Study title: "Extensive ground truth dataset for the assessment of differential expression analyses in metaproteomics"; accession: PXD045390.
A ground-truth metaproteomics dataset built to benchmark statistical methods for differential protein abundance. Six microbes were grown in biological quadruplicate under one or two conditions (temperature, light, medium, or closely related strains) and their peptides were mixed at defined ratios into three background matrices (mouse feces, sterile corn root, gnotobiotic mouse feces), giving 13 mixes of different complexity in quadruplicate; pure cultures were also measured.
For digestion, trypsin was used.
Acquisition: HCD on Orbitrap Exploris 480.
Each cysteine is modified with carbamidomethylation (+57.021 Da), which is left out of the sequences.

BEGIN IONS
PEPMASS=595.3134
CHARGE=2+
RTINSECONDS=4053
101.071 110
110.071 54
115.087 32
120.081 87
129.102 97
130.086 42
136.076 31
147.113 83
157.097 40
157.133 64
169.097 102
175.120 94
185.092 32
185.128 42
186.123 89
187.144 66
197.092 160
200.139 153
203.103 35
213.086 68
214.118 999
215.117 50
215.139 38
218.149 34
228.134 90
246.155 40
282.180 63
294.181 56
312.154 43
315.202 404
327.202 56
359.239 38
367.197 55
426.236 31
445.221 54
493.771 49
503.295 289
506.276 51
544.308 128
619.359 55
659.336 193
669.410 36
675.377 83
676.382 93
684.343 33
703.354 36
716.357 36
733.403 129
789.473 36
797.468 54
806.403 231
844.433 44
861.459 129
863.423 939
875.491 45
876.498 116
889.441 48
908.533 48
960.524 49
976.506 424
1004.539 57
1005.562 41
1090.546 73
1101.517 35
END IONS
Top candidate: VNIGFDTQPAK (99%)
Modifications: none | Calculated monoisotopic mass: 1188.6139 Da | Share of listed intensity explained: 64% | Bonds covered: 9 of 10 | Order not fixed by the main ion series: T7-Q8
Assignments:
147.113  y(1)
218.149  y(2)
315.202  y(3)
544.308  y(5)
659.336  y(6)
806.403  y(7)
863.423  y(8)
976.506  y(9)
1090.546  y(10)
214.118  b(2)
327.202  b(3)
129.102  y(1)-H2O
130.086  y(1)-NH3
200.139  y(2)-H2O
426.236  y(4)-NH3
197.092  b(2)-NH3
367.197  b(4)-NH3
186.123  a(2)
169.097  int PA
228.134  int NI
101.071  imm. Q
120.081  imm. F
Likely also present: ETVQNLM(ox)ALR [z=2] - y(1) 175.120, y(3) 359.239, y(4) 506.276, y(5) 619.359, y(6) 733.403, y(7) 861.459, y(8) 960.524